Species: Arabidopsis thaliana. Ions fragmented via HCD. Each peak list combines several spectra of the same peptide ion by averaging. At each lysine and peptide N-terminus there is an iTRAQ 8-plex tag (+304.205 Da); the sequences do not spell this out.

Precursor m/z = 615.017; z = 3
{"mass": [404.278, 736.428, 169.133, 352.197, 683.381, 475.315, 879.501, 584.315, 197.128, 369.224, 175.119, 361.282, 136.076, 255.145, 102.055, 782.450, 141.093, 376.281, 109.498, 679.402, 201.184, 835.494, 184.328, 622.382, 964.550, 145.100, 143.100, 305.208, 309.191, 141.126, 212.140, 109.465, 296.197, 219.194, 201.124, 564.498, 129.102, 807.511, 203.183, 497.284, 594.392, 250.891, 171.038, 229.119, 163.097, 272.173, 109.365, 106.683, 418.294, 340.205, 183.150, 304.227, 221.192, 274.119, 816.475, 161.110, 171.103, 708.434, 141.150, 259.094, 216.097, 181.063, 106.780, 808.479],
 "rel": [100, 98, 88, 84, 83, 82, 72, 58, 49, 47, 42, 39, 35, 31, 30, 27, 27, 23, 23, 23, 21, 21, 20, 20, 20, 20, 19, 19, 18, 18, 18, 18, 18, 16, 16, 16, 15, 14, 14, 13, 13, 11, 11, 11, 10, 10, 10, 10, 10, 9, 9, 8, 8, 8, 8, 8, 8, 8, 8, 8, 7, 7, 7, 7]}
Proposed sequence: VAFGGVEPVVSQPPR
Match probability: 0.99
Molecular formula: C77[13C]7H135N22[15N]O23
Share of listed intensity explained: 69%
Protein: Protein pleiotropic regulatory locus 1 (PRL1, Q42384)
Residues: 56-70
Residues the ladder does not order: none
Explained peaks:
- 102.055: immonium E
- 169.133: int. PV-28
- 175.119: y1
- 197.128: int. PV
- 201.124: int. VE-28
- 216.097: int. SQ
- 229.119: int. VE
- 255.145: y2-17
- 272.173: y2
- 296.197: int. PVV
- 305.208: intact tag
- 352.197: y3-17
- 369.224: y3
- 376.281: a1
- 404.278: b1
- 475.315: b2
- 497.284: y4
- 584.315: y5
- 594.392: a3
- 622.382: b3
- 679.402: b4
- 683.381: y6
- 708.434: a5
- 736.428: b5
- 782.450: y7
- 807.511: a6
- 835.494: b6
- 879.501: y8
- 964.550: b7